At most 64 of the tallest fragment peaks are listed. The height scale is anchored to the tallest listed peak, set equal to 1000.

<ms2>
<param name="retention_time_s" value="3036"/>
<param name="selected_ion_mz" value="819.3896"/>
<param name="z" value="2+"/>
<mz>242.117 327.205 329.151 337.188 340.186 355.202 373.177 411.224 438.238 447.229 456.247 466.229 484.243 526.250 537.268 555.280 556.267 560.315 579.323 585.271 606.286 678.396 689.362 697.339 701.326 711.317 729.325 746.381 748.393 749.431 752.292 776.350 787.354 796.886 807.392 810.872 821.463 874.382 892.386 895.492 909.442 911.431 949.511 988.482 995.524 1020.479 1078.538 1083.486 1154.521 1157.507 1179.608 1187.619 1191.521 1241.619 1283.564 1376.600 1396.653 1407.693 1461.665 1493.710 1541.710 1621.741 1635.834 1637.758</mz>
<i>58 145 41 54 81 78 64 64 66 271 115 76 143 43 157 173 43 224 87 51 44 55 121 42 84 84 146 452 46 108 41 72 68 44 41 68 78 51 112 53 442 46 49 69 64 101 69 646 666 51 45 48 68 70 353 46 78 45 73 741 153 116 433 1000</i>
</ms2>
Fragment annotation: 447.229 is y4, 560.315 is y5, 689.362 is y6, 746.381 is y7, 909.442 is y8, 1083.486 is y9, 1154.521 is y10, 1283.564 is y11, 1396.653 is y12, 1493.710 is y13, 242.117 is b3, 355.202 is b4, 484.243 is b5, 555.280 is b6, 729.325 is b7, 892.386 is b8, 1191.521 is b11, 1376.600 is b13, 373.177 is y3-NH3, 337.188 is b4-H2O, 466.229 is b5-H2O, 537.268 is b6-H2O, 711.317 is b7-H2O, 874.382 is b8-H2O, 327.205 is a4, 456.247 is a5, 701.326 is a7, 810.872 is parent-NH3²⁺, 1637.758 is parent, 340.186 is PLE internal, 411.224 is PLEA internal, 585.271 is PLEAC(pam) internal
Leading candidate: SGPLEAC(pam)YGELGQSR
Estimated confidence: 0.99
Close rivals: nothing close
Modifications: propionamide on C7
Calculated monoisotopic mass: 1636.7515 Da
Share of listed intensity explained: 74%
Bond coverage: 11 of 14
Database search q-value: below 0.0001
Protein: Myotubularin-related protein 10 (MTMR10, Q9NXD2)
Residues: 701-715
Precursor neutral mass: 1636.765 Da

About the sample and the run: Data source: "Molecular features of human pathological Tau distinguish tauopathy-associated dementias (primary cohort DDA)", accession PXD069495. Sample origin: Homo sapiens. Experimental condition: material: cerebral cortex; clinical group: Alzheimer disease; extract: sarkosyl-insoluble fraction. The proteins underwent trypsin digestion. For these measurements the instrument was timsTOF Pro.